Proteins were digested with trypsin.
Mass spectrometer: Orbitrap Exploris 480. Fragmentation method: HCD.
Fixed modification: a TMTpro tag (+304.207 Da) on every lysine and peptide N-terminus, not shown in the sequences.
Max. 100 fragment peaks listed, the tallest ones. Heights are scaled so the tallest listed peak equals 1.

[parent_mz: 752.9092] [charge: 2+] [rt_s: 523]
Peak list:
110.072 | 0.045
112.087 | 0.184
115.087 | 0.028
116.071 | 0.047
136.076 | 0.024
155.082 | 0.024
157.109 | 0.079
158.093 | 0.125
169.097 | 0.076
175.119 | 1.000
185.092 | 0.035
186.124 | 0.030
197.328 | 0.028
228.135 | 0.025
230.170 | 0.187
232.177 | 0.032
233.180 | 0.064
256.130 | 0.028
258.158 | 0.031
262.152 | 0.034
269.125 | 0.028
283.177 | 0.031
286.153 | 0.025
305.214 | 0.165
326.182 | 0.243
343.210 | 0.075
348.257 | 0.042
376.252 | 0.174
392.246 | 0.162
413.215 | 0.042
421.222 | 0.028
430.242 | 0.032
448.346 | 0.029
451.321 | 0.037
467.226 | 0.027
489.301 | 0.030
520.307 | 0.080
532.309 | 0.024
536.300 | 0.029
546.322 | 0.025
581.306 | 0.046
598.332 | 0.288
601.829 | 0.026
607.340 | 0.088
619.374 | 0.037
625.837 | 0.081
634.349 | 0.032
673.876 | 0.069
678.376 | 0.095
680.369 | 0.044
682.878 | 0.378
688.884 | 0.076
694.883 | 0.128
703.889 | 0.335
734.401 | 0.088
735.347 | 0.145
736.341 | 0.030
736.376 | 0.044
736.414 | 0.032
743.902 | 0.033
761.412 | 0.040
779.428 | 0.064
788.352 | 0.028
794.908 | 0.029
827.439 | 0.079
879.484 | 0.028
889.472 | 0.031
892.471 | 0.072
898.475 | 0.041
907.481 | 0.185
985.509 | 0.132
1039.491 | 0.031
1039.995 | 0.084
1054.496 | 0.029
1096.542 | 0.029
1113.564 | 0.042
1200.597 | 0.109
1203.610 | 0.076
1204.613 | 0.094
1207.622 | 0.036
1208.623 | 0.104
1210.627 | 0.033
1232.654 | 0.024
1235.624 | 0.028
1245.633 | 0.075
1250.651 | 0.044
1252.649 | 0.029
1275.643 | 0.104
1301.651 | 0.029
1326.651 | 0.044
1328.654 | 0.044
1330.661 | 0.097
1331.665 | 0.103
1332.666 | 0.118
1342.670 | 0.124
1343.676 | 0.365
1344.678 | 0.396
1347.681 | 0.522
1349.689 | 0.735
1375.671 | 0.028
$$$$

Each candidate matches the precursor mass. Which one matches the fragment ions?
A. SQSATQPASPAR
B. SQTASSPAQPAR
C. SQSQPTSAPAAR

It is A, SQSATQPASPAR.

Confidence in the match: 99%
Ion assignments: {"175.119": "y(1) +R", "343.210": "y(3) +PA", "430.242": "y(4) +S", "598.332": "y(6) +PA", "827.439": "y(8) +TQ", "898.475": "y(9) +A", "985.509": "y(10) +S", "1113.564": "y(11) +Q", "392.246": "b(1) +S", "520.307": "b(2) +Q", "607.340": "b(3) +S", "678.376": "b(4) +A", "779.428": "b(5) +T", "907.481": "b(6) +Q", "157.109": "y(1)-H2O", "158.093": "y(1)-NH3", "326.182": "y(3)-NH3", "413.215": "y(4)-NH3", "581.306": "y(6)-NH3", "1096.542": "y(11)-NH3", "761.412": "b(5)-H2O", "889.472": "b(6)-H2O", "879.484": "a(6)", "743.902": "prec-H2O(2+)", "256.130": "internal-PAS", "112.087": "imm(R-NH3)", "305.214": "tag ion"}